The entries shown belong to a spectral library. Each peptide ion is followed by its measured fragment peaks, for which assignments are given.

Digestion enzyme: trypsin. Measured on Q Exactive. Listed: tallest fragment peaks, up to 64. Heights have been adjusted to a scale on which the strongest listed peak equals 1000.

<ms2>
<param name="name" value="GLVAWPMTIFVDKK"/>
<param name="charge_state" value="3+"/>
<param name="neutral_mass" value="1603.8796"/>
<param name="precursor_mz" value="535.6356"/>
<peaks>
<peak mz="112.040" ab="65"/>
<peak mz="112.049" ab="28"/>
<peak mz="120.081" ab="273" ion="immonium F"/>
<peak mz="129.103" ab="255" ion="y1-18"/>
<peak mz="130.065" ab="52"/>
<peak mz="130.086" ab="90" ion="y1-17"/>
<peak mz="132.081" ab="136"/>
<peak mz="136.076" ab="72"/>
<peak mz="143.118" ab="1000" ion="a2"/>
<peak mz="147.113" ab="139" ion="y1"/>
<peak mz="153.102" ab="162" ion="b2-18"/>
<peak mz="159.092" ab="822" ion="immonium W"/>
<peak mz="167.056" ab="32"/>
<peak mz="170.060" ab="129"/>
<peak mz="171.113" ab="333" ion="b2"/>
<peak mz="171.149" ab="224"/>
<peak mz="185.165" ab="43"/>
<peak mz="187.087" ab="210"/>
<peak mz="187.143" ab="32" ion="internal-TI-28"/>
<peak mz="199.144" ab="149"/>
<peak mz="201.106" ab="183" ion="internal-PM-28"/>
<peak mz="215.139" ab="91" ion="internal-TI"/>
<peak mz="225.159" ab="42"/>
<peak mz="226.118" ab="52"/>
<peak mz="229.100" ab="88" ion="internal-PM"/>
<peak mz="230.129" ab="154" ion="internal-AW-28"/>
<peak mz="233.096" ab="27" ion="internal-MT"/>
<peak mz="244.129" ab="85" ion="internal-DK"/>
<peak mz="256.142" ab="25"/>
<peak mz="258.124" ab="123" ion="internal-AW"/>
<peak mz="260.196" ab="36"/>
<peak mz="270.181" ab="90" ion="b3"/>
<peak mz="272.176" ab="29"/>
<peak mz="275.209" ab="233" ion="y2"/>
<peak mz="281.648" ab="27"/>
<peak mz="299.063" ab="192"/>
<peak mz="312.137" ab="39" ion="internal-PMT-18"/>
<peak mz="330.148" ab="175" ion="internal-PMT"/>
<peak mz="331.121" ab="33"/>
<peak mz="343.200" ab="27" ion="internal-VDK"/>
<peak mz="356.891" ab="25"/>
<peak mz="362.207" ab="28" ion="internal-TIF"/>
<peak mz="375.673" ab="28"/>
<peak mz="379.211" ab="30"/>
<peak mz="390.235" ab="58" ion="y3"/>
<peak mz="399.166" ab="140"/>
<peak mz="425.223" ab="37"/>
<peak mz="448.170" ab="29"/>
<peak mz="470.240" ab="35"/>
<peak mz="489.299" ab="47" ion="y4"/>
<peak mz="498.235" ab="55"/>
<peak mz="540.304" ab="56"/>
<peak mz="562.310" ab="49"/>
<peak mz="572.298" ab="33"/>
<peak mz="590.305" ab="56"/>
<peak mz="632.827" ab="34"/>
<peak mz="636.369" ab="180" ion="y5"/>
<peak mz="739.857" ab="35"/>
<peak mz="749.454" ab="37" ion="y6"/>
<peak mz="757.420" ab="125"/>
<peak mz="759.416" ab="34"/>
<peak mz="850.501" ab="135" ion="y7"/>
<peak mz="982.540" ab="44"/>
<peak mz="1078.590" ab="615" ion="y9"/>
</peaks>
</ms2>
Match confidence: firm, 99%

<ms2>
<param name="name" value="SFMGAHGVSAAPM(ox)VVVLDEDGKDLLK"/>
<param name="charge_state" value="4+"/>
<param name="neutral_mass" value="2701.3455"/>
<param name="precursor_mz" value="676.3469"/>
<peaks>
<peak mz="102.055" ab="88" ion="immonium E"/>
<peak mz="104.053" ab="75" ion="immonium M"/>
<peak mz="110.072" ab="230" ion="immonium H"/>
<peak mz="120.081" ab="714" ion="immonium F"/>
<peak mz="129.103" ab="289" ion="y1-18"/>
<peak mz="130.087" ab="185" ion="y1-17"/>
<peak mz="136.076" ab="113"/>
<peak mz="144.082" ab="55"/>
<peak mz="147.113" ab="240" ion="y1"/>
<peak mz="153.102" ab="117"/>
<peak mz="155.119" ab="32"/>
<peak mz="162.092" ab="125"/>
<peak mz="171.150" ab="141" ion="internal-VV-28"/>
<peak mz="175.119" ab="38"/>
<peak mz="181.097" ab="149"/>
<peak mz="183.113" ab="55"/>
<peak mz="185.165" ab="76"/>
<peak mz="187.144" ab="39" ion="y3^2"/>
<peak mz="199.144" ab="108" ion="internal-VV"/>
<peak mz="199.181" ab="37"/>
<peak mz="201.124" ab="64" ion="internal-LD-28"/>
<peak mz="207.113" ab="1000" ion="a2"/>
<peak mz="217.102" ab="34" ion="internal-PM(ox)-28"/>
<peak mz="219.116" ab="74"/>
<peak mz="229.119" ab="36" ion="internal-LD"/>
<peak mz="235.108" ab="185" ion="b2"/>
<peak mz="245.097" ab="490" ion="internal-PM(ox)"/>
<peak mz="260.196" ab="61" ion="y2"/>
<peak mz="283.142" ab="34"/>
<peak mz="288.204" ab="40"/>
<peak mz="344.165" ab="291" ion="internal-PM(ox)V"/>
<peak mz="346.180" ab="50" ion="internal-M(ox)VV"/>
<peak mz="371.241" ab="38"/>
<peak mz="443.234" ab="206" ion="internal-PM(ox)VV"/>
<peak mz="488.309" ab="101" ion="y4"/>
<peak mz="542.300" ab="113" ion="internal-PM(ox)VVV"/>
<peak mz="631.269" ab="49" ion="b6"/>
<peak mz="651.321" ab="39"/>
<peak mz="673.432" ab="199" ion="y6"/>
<peak mz="689.292" ab="48"/>
<peak mz="771.399" ab="36"/>
<peak mz="773.333" ab="89"/>
<peak mz="782.361" ab="312"/>
<peak mz="787.349" ab="46" ion="b8"/>
<peak mz="788.458" ab="72" ion="y7"/>
<peak mz="790.438" ab="37"/>
<peak mz="839.438" ab="46"/>
<peak mz="856.371" ab="35" ion="b9-18"/>
<peak mz="858.398" ab="41"/>
<peak mz="874.384" ab="52" ion="b9"/>
<peak mz="886.413" ab="45"/>
<peak mz="917.476" ab="40" ion="y8"/>
<peak mz="927.413" ab="81" ion="b10-18"/>
<peak mz="945.432" ab="70" ion="b10"/>
<peak mz="946.417" ab="50"/>
<peak mz="1016.462" ab="245" ion="b11"/>
<peak mz="1026.453" ab="132"/>
<peak mz="1032.530" ab="187" ion="y9"/>
<peak mz="1033.516" ab="120"/>
<peak mz="1145.605" ab="130" ion="y10"/>
<peak mz="1244.663" ab="123" ion="y11"/>
<peak mz="1343.730" ab="42" ion="y12"/>
<peak mz="1443.790" ab="32"/>
<peak mz="1734.092" ab="38"/>
</peaks>
</ms2>
Match confidence: firm, 99%

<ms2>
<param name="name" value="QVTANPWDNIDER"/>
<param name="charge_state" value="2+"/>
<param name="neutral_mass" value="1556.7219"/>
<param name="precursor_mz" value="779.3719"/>
<peaks>
<peak mz="101.072" ab="151" ion="a1"/>
<peak mz="102.056" ab="69" ion="immonium E"/>
<peak mz="104.053" ab="37"/>
<peak mz="110.072" ab="54"/>
<peak mz="110.280" ab="32"/>
<peak mz="120.081" ab="74"/>
<peak mz="129.103" ab="195"/>
<peak mz="130.065" ab="52"/>
<peak mz="130.087" ab="45"/>
<peak mz="136.076" ab="175"/>
<peak mz="138.091" ab="53"/>
<peak mz="145.097" ab="39" ion="internal-TA-28"/>
<peak mz="147.113" ab="124"/>
<peak mz="155.119" ab="68"/>
<peak mz="159.092" ab="44" ion="immonium W"/>
<peak mz="171.150" ab="40"/>
<peak mz="173.092" ab="49" ion="internal-TA"/>
<peak mz="173.129" ab="288" ion="internal-VT-28"/>
<peak mz="175.120" ab="326" ion="y1"/>
<peak mz="182.130" ab="327"/>
<peak mz="183.077" ab="39"/>
<peak mz="183.114" ab="511" ion="internal-VT-18"/>
<peak mz="198.088" ab="67"/>
<peak mz="200.103" ab="187"/>
<peak mz="200.140" ab="506" ion="a2"/>
<peak mz="201.124" ab="448" ion="internal-VT"/>
<peak mz="210.125" ab="82" ion="b2-18"/>
<peak mz="211.108" ab="140" ion="b2-17"/>
<peak mz="228.134" ab="251" ion="b2"/>
<peak mz="242.115" ab="51"/>
<peak mz="257.124" ab="65"/>
<peak mz="277.694" ab="44"/>
<peak mz="284.138" ab="36" ion="internal-PW"/>
<peak mz="287.135" ab="164" ion="y2-17"/>
<peak mz="294.146" ab="141"/>
<peak mz="300.193" ab="72"/>
<peak mz="304.162" ab="809" ion="y2"/>
<peak mz="311.172" ab="136" ion="b3-18"/>
<peak mz="312.157" ab="198" ion="b3-17"/>
<peak mz="315.179" ab="78"/>
<peak mz="329.181" ab="56" ion="b3"/>
<peak mz="337.183" ab="39"/>
<peak mz="361.247" ab="50"/>
<peak mz="382.212" ab="60" ion="b4-18"/>
<peak mz="399.166" ab="48" ion="internal-PWD"/>
<peak mz="442.462" ab="48"/>
<peak mz="442.517" ab="61"/>
<peak mz="452.218" ab="45"/>
<peak mz="496.252" ab="81" ion="b5-18"/>
<peak mz="497.245" ab="80"/>
<peak mz="626.300" ab="51"/>
<peak mz="646.315" ab="370" ion="y5"/>
<peak mz="658.819" ab="49"/>
<peak mz="688.788" ab="46"/>
<peak mz="729.417" ab="74"/>
<peak mz="761.343" ab="250" ion="y6"/>
<peak mz="947.428" ab="75" ion="y7"/>
<peak mz="1044.476" ab="1000" ion="y8"/>
<peak mz="1158.522" ab="111" ion="y9"/>
<peak mz="1230.554" ab="94"/>
<peak mz="1330.593" ab="271" ion="y11"/>
<peak mz="1331.617" ab="108"/>
</peaks>
</ms2>
Match confidence: firm, 99%

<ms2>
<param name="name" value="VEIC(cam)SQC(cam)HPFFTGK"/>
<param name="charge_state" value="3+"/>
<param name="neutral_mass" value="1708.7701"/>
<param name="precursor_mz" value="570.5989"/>
<peaks>
<peak mz="101.070" ab="66" ion="immonium Q"/>
<peak mz="102.055" ab="86" ion="immonium E"/>
<peak mz="110.072" ab="99" ion="immonium H"/>
<peak mz="120.081" ab="1000" ion="immonium F"/>
<peak mz="129.066" ab="20"/>
<peak mz="129.103" ab="151" ion="y1-18"/>
<peak mz="130.086" ab="75" ion="y1-17"/>
<peak mz="131.118" ab="46"/>
<peak mz="133.043" ab="135" ion="immonium C(cam)"/>
<peak mz="136.076" ab="28"/>
<peak mz="147.113" ab="125" ion="y1"/>
<peak mz="173.092" ab="18"/>
<peak mz="183.112" ab="42"/>
<peak mz="186.123" ab="29" ion="y2-18"/>
<peak mz="197.129" ab="42"/>
<peak mz="201.124" ab="282" ion="a2"/>
<peak mz="204.134" ab="147" ion="y2"/>
<peak mz="215.138" ab="90" ion="internal-EI-28"/>
<peak mz="217.135" ab="20"/>
<peak mz="225.123" ab="32" ion="internal-EI-18"/>
<peak mz="229.118" ab="191" ion="b2"/>
<peak mz="233.132" ab="21"/>
<peak mz="233.165" ab="581"/>
<peak mz="234.124" ab="24"/>
<peak mz="243.109" ab="45"/>
<peak mz="243.133" ab="20" ion="internal-EI"/>
<peak mz="245.131" ab="30"/>
<peak mz="257.124" ab="30"/>
<peak mz="261.159" ab="85"/>
<peak mz="262.118" ab="33"/>
<peak mz="270.102" ab="17" ion="internal-C(cam)H-28"/>
<peak mz="274.122" ab="31" ion="internal-IC(cam)"/>
<peak mz="289.188" ab="19"/>
<peak mz="298.097" ab="21" ion="internal-C(cam)H"/>
<peak mz="305.182" ab="100" ion="y3"/>
<peak mz="361.208" ab="38"/>
<peak mz="364.175" ab="17"/>
<peak mz="371.168" ab="23"/>
<peak mz="376.128" ab="25" ion="internal-C(cam)SQ"/>
<peak mz="390.177" ab="27"/>
<peak mz="452.250" ab="43" ion="y4"/>
<peak mz="472.244" ab="17"/>
<peak mz="489.267" ab="37"/>
<peak mz="518.234" ab="39"/>
<peak mz="523.272" ab="54"/>
<peak mz="599.311" ab="48" ion="y5"/>
<peak mz="600.300" ab="44"/>
<peak mz="617.317" ab="36"/>
<peak mz="645.225" ab="20"/>
<peak mz="676.288" ab="21" ion="y11-17^2"/>
<peak mz="696.375" ab="249" ion="y6"/>
<peak mz="714.344" ab="23"/>
<peak mz="731.374" ab="89"/>
<peak mz="732.365" ab="41"/>
<peak mz="815.418" ab="20" ion="y7-18"/>
<peak mz="833.427" ab="21" ion="y7"/>
<peak mz="861.406" ab="28"/>
<peak mz="878.436" ab="337"/>
<peak mz="880.437" ab="22"/>
<peak mz="993.448" ab="25" ion="y8"/>
<peak mz="1099.234" ab="17"/>
<peak mz="1121.470" ab="21"/>
<peak mz="1208.551" ab="22" ion="y10"/>
<peak mz="1368.580" ab="77" ion="y11"/>
</peaks>
</ms2>
Match confidence: firm, 99%

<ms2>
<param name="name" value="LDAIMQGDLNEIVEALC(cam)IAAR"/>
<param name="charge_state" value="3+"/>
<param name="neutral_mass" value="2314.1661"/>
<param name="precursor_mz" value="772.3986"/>
<peaks>
<peak mz="100.571" ab="108"/>
<peak mz="102.055" ab="154" ion="immonium E"/>
<peak mz="120.081" ab="697"/>
<peak mz="129.102" ab="127"/>
<peak mz="175.119" ab="423" ion="y1"/>
<peak mz="193.287" ab="125"/>
<peak mz="215.085" ab="123"/>
<peak mz="223.086" ab="117"/>
<peak mz="229.119" ab="718" ion="b2"/>
<peak mz="240.099" ab="202"/>
<peak mz="246.157" ab="136" ion="y2"/>
<peak mz="300.156" ab="768" ion="b3"/>
<peak mz="317.195" ab="111" ion="y3"/>
<peak mz="320.979" ab="110"/>
<peak mz="430.281" ab="163" ion="y4"/>
<peak mz="444.355" ab="184"/>
<peak mz="590.308" ab="545" ion="y5"/>
<peak mz="684.747" ab="155"/>
<peak mz="703.391" ab="163" ion="y6"/>
<peak mz="774.428" ab="537" ion="y7"/>
<peak mz="850.468" ab="180"/>
<peak mz="903.475" ab="962" ion="y8"/>
<peak mz="1002.534" ab="1000" ion="y9"/>
<peak mz="1682.574" ab="234"/>
</peaks>
</ms2>
Match confidence: firm, 99%